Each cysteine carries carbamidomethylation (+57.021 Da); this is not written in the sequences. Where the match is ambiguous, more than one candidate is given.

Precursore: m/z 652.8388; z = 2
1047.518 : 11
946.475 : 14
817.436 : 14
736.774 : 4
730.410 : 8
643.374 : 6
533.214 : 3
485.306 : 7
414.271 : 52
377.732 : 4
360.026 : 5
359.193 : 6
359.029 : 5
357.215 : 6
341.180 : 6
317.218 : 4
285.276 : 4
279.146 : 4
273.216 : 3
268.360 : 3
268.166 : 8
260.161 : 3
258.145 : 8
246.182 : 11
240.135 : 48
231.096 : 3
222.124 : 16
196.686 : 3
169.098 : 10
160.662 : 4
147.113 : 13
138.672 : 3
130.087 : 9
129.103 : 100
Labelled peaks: y1 +K (147.113); y2 +V (246.182); y3 +A (317.218); y4 +P (414.271); y5 +A (485.306); y7 +SA (643.374); y8 +S (730.410); y9 +S (817.436); y10 +E (946.475); y11 +T (1047.518); b2 +EK (258.145); b3 +T (359.193); y1-18 (129.103); y1-17 (130.087); b2-18 (240.135); b3-18 (341.180); internal-AP (169.098); internal-TE (231.096); internal-PAV (268.166)
Best candidate: EKTESSSAAPAVK
Posterior probability: 99%
Mods: none
Chemical formula: C54H93N15O22
Precursor mass error: +0.8 ppm
Bond coverage: 10 of 12
Measured neutral mass: 1303.663 Da

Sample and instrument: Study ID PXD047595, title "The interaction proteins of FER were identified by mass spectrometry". Sample organism: Arabidopsis thaliana. Protease for the digest: trypsin. Instrument: Q Exactive Plus (fragmentation by HCD).